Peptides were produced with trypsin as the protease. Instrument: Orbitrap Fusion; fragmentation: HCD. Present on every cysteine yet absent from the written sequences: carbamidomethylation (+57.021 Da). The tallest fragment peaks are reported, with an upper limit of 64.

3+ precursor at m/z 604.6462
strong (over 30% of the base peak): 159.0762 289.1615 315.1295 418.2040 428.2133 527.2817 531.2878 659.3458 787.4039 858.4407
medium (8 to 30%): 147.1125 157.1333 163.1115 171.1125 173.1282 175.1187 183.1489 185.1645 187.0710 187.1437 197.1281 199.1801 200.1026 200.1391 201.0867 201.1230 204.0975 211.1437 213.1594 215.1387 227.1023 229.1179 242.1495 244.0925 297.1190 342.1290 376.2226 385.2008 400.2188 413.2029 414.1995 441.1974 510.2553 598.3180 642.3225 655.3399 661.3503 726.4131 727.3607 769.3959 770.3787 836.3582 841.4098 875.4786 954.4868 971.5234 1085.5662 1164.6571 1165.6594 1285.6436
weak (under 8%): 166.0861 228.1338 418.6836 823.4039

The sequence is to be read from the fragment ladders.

At charge 3+, a precursor m/z of 604.6462 gives a neutral mass of 1810.917 Da.

Stepping through the y ions from the C-terminus, beginning from water plus a proton (19.018):
y1 175.1187: +156.1009 = R
y2 289.1615: +114.0428 = N
y3 418.2040: +129.0425 = E
y4 531.2878: +113.0838 = L/I
y5 659.3458: +128.0580 = Q
y6 787.4039: +128.0581 = Q
y7 858.4407: +71.0368 = A
y8 971.5234: +113.0827 = L/I
y9 1085.5662: +114.0428 = N
y11 1285.6436: +200.0774 = possibly A + E (order not shown)
Gap from the last y ion to MH+: 526.28 = residues left unassigned

Take a proton (1.007) as the start and read the b series from the N-terminus:
b ion 187.0710: +186.0637 = possibly W, or A + D, or E + G (order not shown)
b ion 315.1295: +128.0585 = Q
b ion 428.2133: +113.0838 = L/I
b ion 527.2817: +99.0684 = V
b ion 598.3180: +71.0363 = A
b ion 727.3607: +129.0427 = E
b ion 841.4098: +114.0491 = N
b ion 954.4868: +113.0770 = L/I

Together the steps give [186.0637 Da]QLVAENLAQQLENR, with each open stretch written as its mass. Any L could be I.

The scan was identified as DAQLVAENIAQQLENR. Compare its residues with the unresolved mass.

186.0637: DA, 186.064 by calculation
Peptide mass: 1810.917 Da (calculated).

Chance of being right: 0.99
Ion assignments:
m/z 159.0762: a2
m/z 171.1125: internal VA
m/z 175.1187: y1
m/z 185.1645: internal LV-CO
m/z 187.0710: b2
m/z 200.1026: internal AQ
m/z 200.1391: internal NI-CO
m/z 201.0867: internal AE
m/z 213.1594: internal LV
m/z 228.1338: internal NI
m/z 242.1495: internal QL
m/z 244.0925: internal EN
m/z 289.1615: y2
m/z 297.1190: b3-H2O
m/z 315.1295: b3
m/z 385.2008: y6-H2O(2+)
m/z 400.2188: a4
m/z 414.1995: internal VAEN
m/z 418.2040: y3
m/z 428.2133: b4
m/z 510.2553: b5-NH3
m/z 527.2817: b5
m/z 531.2878: y4
m/z 598.3180: b6
m/z 642.3225: y5-NH3
m/z 659.3458: y5
m/z 727.3607: b7
m/z 769.3959: y6-H2O
m/z 770.3787: y6-NH3
m/z 787.4039: y6
m/z 841.4098: b8
m/z 858.4407: y7
m/z 954.4868: b9
m/z 971.5234: y8
m/z 1085.5662: y9
m/z 1285.6436: y11